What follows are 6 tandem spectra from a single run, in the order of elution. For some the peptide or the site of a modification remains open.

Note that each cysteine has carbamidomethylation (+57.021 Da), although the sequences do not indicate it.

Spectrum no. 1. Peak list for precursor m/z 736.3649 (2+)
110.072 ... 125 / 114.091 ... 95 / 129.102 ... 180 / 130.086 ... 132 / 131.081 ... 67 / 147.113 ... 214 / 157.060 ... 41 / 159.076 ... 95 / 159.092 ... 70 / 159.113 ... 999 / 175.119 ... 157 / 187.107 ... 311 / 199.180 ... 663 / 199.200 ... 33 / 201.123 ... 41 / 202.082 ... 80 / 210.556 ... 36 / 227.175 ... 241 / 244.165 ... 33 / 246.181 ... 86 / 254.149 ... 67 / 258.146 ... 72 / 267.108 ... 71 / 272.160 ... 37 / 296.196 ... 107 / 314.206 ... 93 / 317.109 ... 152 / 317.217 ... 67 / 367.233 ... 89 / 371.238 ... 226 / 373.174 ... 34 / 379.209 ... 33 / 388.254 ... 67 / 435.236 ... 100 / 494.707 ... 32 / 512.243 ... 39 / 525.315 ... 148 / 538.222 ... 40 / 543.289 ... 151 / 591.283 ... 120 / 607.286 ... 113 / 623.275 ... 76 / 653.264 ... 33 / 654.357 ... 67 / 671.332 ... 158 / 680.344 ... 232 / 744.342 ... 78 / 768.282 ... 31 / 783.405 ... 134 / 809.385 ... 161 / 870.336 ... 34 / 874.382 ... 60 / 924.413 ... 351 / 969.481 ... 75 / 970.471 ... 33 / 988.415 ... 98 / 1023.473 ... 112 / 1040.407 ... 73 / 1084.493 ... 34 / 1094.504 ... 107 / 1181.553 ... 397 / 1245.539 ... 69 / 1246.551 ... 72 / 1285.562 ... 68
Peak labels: 175.119 y(1) +R; 435.236 y(3) +LM(+15.99); 607.286 y(5) +GD; 744.342 y(6) +H; 988.415 y(8) +DE; 494.707 y(8)++; 1245.539 y(11) +SAV; 623.275 y(11)++; 227.175 b(2) +II; 314.206 b(3) +S; 371.238 y(3)-CH4SO; 543.289 y(5)-CH4SO; 680.344 y(6)-CH4SO; 809.385 y(7)-CH4SO; 924.413 y(8)-CH4SO; 1181.553 y(11)-CH4SO; 591.283 y(11)-CH4SO++; 296.196 b(3)-H2O; 367.233 b(4)-H2O; 199.180 a(2); 254.149 internal-ISA-H2O; 272.160 internal-ISA; 110.072 Imm-H; 1246.551 y(11) 13C
Best match: IISAVDEHGDLM(+15.99)R
Reliability: confident
Backbone bonds with an ion: 7 of 12; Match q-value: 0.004; Observed mass: 1470.715 Da

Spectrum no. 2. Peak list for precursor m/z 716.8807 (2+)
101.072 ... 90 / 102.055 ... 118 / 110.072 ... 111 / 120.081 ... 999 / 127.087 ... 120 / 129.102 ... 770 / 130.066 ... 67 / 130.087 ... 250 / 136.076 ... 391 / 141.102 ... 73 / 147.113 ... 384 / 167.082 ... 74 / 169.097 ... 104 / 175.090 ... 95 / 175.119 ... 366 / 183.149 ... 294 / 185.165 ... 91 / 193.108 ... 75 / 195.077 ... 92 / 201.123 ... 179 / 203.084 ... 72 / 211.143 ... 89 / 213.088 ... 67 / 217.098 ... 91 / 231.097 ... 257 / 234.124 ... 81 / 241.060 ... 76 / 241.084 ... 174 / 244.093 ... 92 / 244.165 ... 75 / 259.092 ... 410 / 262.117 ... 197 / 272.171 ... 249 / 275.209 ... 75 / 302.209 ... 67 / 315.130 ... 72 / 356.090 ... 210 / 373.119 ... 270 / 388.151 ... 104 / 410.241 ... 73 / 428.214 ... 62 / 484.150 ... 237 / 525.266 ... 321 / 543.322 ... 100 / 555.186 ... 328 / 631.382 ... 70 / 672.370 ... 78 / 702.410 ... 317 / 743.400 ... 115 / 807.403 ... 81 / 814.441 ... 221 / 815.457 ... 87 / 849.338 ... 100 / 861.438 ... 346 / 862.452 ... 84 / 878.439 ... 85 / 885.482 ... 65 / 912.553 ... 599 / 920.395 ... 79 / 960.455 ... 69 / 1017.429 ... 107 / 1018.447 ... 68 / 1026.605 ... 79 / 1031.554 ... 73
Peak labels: 147.113 y(1) +K; 275.209 y(2) +K; 631.382 y(5) +QDI; 702.410 y(6) +A; 912.553 y(8) +PI; 1026.605 y(9) +N; 259.092 b(2) +EE; 129.102 y(1)-H2O; 130.087 y(1)-NH3; 241.084 b(2)-H2O; 388.151 b(3)-H2O; 102.055 a(1); 231.097 a(2); 315.130 internal-AQD; 410.241 internal-PIAQ; 428.214 internal-IAQD; 525.266 internal-PIAQD; 101.072 Imm-Q; 120.081 Imm-F
Best match: EEFNPIAQDIKK selected as M+1
Reliability: confident
Backbone bonds with an ion: 7 of 11; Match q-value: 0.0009; Observed mass: 1431.747 Da (M+1 peak)

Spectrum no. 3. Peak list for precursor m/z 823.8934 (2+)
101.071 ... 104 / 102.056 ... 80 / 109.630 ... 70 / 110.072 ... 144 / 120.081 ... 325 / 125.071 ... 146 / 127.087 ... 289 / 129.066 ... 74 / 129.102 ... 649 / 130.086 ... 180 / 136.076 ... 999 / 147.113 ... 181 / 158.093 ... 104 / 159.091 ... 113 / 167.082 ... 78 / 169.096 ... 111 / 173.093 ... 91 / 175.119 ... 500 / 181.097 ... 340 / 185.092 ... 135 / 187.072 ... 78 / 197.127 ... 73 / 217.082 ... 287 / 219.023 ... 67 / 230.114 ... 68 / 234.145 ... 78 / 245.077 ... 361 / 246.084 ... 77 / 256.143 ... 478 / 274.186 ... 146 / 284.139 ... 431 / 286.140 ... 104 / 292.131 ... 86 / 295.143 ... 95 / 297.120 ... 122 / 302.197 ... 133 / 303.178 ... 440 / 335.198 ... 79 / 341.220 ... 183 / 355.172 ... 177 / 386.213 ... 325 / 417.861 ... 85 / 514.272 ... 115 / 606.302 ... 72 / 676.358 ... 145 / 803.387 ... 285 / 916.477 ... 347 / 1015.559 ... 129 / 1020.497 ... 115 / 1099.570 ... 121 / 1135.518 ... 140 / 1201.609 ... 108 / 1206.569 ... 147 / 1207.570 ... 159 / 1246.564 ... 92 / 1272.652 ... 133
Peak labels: 175.119 y(1) +R; 303.178 y(2) +Q; 803.387 y(7); 916.477 y(8) +I; 1015.559 y(9) +V; 1201.609 y(11) +GE; 1272.652 y(12) +A; 245.077 b(2) +DE; 158.093 y(1)-NH3; 217.082 a(2); 286.140 internal-GEV; 341.220 internal-VIQ; 101.071 Imm-Q; 102.056 Imm-E
Best match: DEEAGEVIQLSGDQR selected as M+1
Reliability: confident
Backbone bonds with an ion: 8 of 14; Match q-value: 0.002; Observed mass: 1645.772 Da (M+1 peak)

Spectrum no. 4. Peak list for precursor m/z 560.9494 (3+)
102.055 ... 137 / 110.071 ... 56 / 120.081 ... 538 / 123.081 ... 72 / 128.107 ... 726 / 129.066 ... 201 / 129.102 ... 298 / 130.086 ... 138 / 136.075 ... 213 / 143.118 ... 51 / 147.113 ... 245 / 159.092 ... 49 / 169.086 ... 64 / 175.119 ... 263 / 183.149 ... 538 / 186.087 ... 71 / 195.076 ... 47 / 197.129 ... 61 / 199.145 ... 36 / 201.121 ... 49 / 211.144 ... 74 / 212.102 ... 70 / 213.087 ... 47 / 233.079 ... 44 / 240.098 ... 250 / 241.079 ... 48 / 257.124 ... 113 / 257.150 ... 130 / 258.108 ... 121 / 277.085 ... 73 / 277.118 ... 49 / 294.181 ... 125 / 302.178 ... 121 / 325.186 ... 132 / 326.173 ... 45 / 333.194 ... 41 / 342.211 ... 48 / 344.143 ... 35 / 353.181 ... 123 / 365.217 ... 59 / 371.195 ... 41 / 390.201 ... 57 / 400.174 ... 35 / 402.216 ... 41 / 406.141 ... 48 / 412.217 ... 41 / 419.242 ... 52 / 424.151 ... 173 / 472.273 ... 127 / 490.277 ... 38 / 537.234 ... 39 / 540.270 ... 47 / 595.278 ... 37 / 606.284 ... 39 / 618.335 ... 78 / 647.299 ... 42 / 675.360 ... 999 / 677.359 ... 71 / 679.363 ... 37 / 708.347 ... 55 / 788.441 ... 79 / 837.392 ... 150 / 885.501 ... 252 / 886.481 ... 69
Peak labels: 175.119 y(1) +R; 419.242 y(3) +IM; 490.277 y(4) +A; 618.335 y(6) +GA; 675.360 y(7) +G; 788.441 y(8) +I; 885.501 y(9) +P; 258.108 b(2) +EQ; 371.195 b(3) +I; 647.299 b(5) +FE; 402.216 y(3)-NH3; 240.098 b(2)-H2O; 241.079 b(2)-NH3; 353.181 b(3)-H2O; 102.055 a(1); 186.087 internal-GGA; 257.124 internal-GGAA; 325.186 internal-PIGG; 390.201 internal-IFE; 406.141 internal-FEM(+15.99)-H2O; 424.151 internal-FEM(+15.99); 537.234 internal-IFEM(+15.99); 120.081 Imm-F
Best match: EQIFEM(+15.99)PIGGAAIMR selected as M+2
Reliability: confident
Backbone bonds with an ion: 10 of 14; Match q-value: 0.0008; Observed mass: 1679.826 Da (M+2 peak)

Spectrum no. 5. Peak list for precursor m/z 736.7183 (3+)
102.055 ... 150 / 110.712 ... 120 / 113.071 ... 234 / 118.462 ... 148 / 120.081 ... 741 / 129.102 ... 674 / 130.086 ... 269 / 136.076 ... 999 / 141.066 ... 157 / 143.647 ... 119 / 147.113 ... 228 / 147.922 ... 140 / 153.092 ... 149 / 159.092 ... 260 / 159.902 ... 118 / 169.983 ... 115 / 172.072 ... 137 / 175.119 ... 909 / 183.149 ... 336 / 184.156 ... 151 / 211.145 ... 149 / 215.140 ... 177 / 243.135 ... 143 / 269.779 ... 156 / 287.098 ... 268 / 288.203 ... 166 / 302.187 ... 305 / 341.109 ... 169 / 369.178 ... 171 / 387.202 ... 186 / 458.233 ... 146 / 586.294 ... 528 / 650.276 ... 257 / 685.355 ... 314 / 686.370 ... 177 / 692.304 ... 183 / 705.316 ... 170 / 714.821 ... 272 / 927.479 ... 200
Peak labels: 175.119 y(1) +R; 387.202 y(3) +PD; 458.233 y(4) +A; 586.294 y(5) +Q; 685.355 y(6) +V; 927.479 y(8) +EL; 172.072 b(2) +GN; 287.098 b(3) +D; 341.109 b(4)-NH3; 102.055 Imm-E
Best match: GNDAAPISGN(+0.98)GVLIELVQAPDR selected as M+1
Reliability: likely
Alternatives: GNDAAPISGNGVLIELVQAPDR selected as M+2 (unlikely)
Deamidation and a 13C precursor both add about 1 Da.
Observed mass: 2207.133 Da (M+1 peak)

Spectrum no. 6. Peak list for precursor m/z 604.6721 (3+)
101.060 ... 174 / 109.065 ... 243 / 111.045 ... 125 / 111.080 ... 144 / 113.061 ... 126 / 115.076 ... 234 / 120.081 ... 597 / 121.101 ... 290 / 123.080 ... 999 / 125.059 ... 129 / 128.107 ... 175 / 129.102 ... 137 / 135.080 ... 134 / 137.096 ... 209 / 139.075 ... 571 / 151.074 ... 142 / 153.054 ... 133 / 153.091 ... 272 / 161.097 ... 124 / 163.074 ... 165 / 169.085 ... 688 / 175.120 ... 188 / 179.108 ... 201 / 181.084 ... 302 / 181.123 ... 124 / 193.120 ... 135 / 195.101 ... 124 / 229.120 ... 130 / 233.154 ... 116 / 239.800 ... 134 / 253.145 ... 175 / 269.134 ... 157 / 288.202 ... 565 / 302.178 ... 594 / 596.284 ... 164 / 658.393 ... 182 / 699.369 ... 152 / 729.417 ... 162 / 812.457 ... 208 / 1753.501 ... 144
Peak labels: 175.120 y(1) +R; 288.202 y(2) +L; 658.393 y(6); 729.417 y(7) +A
Best match: KEEANVANLLAGVVDLR selected as M+1
Reliability: likely
Observed mass: 1810.994 Da (M+1 peak)

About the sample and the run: Sample species: Phaeodactylum tricornutum. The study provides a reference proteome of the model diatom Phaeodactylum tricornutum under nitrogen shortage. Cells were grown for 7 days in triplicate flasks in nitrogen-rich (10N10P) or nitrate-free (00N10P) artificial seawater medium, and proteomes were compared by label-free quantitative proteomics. Cleavage enzyme: trypsin. Instrument: Q Exactive HF, HCD.